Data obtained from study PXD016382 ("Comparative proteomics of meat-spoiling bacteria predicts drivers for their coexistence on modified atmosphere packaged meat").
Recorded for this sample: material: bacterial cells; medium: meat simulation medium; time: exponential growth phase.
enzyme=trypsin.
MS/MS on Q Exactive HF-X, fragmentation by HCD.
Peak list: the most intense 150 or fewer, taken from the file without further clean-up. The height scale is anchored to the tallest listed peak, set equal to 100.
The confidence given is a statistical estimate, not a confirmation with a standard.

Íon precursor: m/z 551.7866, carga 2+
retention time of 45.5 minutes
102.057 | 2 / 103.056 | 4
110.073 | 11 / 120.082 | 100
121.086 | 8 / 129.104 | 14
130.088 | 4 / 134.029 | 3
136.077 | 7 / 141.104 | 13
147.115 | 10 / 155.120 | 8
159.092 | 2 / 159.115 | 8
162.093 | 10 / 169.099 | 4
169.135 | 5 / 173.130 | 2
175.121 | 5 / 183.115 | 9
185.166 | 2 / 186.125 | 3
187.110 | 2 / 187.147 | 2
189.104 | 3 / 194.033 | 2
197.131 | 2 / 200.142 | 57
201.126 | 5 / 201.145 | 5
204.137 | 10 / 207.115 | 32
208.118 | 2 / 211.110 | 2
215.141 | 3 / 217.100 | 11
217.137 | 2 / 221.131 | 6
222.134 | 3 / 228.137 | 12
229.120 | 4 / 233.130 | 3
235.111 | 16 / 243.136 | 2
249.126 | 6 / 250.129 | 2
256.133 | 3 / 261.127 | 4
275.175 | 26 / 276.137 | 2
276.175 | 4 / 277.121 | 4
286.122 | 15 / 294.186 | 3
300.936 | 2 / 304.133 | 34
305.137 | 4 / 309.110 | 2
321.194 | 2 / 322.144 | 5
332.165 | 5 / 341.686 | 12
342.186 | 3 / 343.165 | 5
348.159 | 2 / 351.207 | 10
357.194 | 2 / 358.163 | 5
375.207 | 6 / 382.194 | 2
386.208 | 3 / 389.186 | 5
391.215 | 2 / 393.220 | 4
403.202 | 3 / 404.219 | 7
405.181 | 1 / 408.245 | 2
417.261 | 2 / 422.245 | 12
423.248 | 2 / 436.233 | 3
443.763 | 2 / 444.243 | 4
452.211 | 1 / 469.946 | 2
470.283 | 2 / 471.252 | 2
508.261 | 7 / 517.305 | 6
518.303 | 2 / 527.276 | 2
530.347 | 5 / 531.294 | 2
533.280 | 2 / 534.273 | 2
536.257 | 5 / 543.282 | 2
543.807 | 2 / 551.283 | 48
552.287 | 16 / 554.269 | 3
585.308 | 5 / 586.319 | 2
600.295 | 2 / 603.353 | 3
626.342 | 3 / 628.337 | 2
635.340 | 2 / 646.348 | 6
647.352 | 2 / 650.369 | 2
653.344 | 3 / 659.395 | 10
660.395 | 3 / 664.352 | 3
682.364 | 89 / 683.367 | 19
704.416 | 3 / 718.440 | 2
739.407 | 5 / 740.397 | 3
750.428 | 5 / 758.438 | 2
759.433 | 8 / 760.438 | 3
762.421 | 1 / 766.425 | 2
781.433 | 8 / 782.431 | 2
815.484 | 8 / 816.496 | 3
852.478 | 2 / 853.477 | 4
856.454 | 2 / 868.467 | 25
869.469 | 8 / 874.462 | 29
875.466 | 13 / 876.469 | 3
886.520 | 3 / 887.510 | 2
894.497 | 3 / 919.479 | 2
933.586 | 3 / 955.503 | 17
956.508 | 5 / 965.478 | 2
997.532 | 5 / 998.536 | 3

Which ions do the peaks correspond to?
y(1) +K: 147.12
y(2) +F: 294.19
y(3) +G: 351.21
y(4) +A: 422.25
y(5) +Y: 585.31
y(6) +P: 682.36
y(6)^2+: 341.69
y(7) +V: 781.43
y(8) +S: 868.47
y(9) +S: 955.50
b(2) +FS: 235.11
b(3) +S: 322.14
y(1)-H2O: 129.10
y(1)-NH3: 130.09
y(2)-H2O: 276.18
b(2)-H2O: 217.10
b(3)-H2O: 304.13
b(4)-H2O: 403.20
a(2): 207.12
internal SV-CO: 159.12
internal SV-H2O: 169.10
internal VP-CO: 169.14
internal SV: 187.11
internal VP: 197.13
internal PY-CO: 233.13
internal PY: 261.13
internal AGF: 276.14
internal PYA: 332.17
internal PYAG: 389.19
internal PYAGF: 536.26
immonium F: 120.08
immonium Y: 136.08
immonium F M+1: 121.09
a(2) M+1: 208.12
b(3)-H2O M+1: 305.14
y(6)^2+ M+1: 342.19
y(4) M+1: 423.25
y(6) M+1: 683.37
y(7) M+1: 782.43
y(8) M+1: 869.47
y(9) M+1: 956.51

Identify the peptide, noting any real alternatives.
{"FSSVPYAGFK": "90%"}
Probable co-eluting peptide: NIDLELEAGK/2 at m/z 551.30, with y(2) 204.14, b(2) 228.14, y(3) 275.18, b(3) 343.17, y(4) 404.22, y(5) 517.31, y(6) 646.35, y(7) 759.43, y(8) 874.46